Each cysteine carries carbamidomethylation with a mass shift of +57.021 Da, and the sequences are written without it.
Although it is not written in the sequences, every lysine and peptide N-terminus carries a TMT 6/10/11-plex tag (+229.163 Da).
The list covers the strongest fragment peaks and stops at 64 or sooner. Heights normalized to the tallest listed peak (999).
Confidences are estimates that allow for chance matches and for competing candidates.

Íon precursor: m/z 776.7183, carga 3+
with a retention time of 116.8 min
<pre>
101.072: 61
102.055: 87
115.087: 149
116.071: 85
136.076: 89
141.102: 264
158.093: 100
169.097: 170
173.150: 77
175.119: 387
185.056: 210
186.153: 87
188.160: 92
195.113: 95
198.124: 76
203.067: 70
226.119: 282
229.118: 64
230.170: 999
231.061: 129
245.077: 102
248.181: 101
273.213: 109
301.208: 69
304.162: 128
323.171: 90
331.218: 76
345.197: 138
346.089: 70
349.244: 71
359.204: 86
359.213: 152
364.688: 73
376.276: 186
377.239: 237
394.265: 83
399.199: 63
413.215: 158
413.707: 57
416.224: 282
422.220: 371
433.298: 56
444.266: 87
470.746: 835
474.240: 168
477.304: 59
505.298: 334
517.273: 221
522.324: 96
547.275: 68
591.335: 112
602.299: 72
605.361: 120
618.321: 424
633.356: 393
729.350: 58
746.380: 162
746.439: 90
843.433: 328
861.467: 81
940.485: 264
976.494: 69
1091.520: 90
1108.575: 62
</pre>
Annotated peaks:
mz,ion
230.170,cleaved tag
470.746,y9(2+)
618.321,y6
633.356,b3
175.119,y1
422.220,y8(2+)
505.298,b2
843.433,y8
226.119,int. PQ
416.224,y4
141.102,int. PA-CO
940.485,y9
377.239,b1
517.273,y5
169.097,int. PA
746.380,y7
413.215,y8-H2O(2+)
231.061,int. DD
605.361,a3
245.077,int. DE
158.093,y1-NH3
195.113,int. PP
1091.520,b7
746.439,b4
323.171,int. PPQ
102.055,imm. E
359.204,y3
861.467,b5
198.124,int. PQ-CO
364.688,y7-H2O(2+)
349.244,a1
203.067,int. DD-CO
346.089,int. DDD
976.494,b6
229.118,int. LD
399.199,y4-NH3
1108.575,y11
101.072,imm. Q
477.304,a2
729.350,y7-NH3
413.707,y8-NH3(2+)
Ranked matches:
1. FQQLDDDEPAPPQTTGPSR - high
Chemical formula: C97[13C]4H155N26[15N]O36; Share of listed intensity explained: 76%; Cleavages seen: 16 of 18; Protein match: C2 domain-containing protein (EMIHUDRAFT_111026, R1FHL7); Location: 2007-2025

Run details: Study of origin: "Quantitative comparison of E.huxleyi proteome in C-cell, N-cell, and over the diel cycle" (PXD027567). Species of origin: Emiliania huxleyi. Quantitative TMT proteomics of whole-cell Emiliania huxleyi proteome over a 24 hour light/dark cycle, and comparing calcifying C-cells with non-calcifying N-cells. The design samples time points across the diel cycle. Proteolysis was carried out with trypsin. Which instrument and fragmentation? Q Exactive HF and HCD.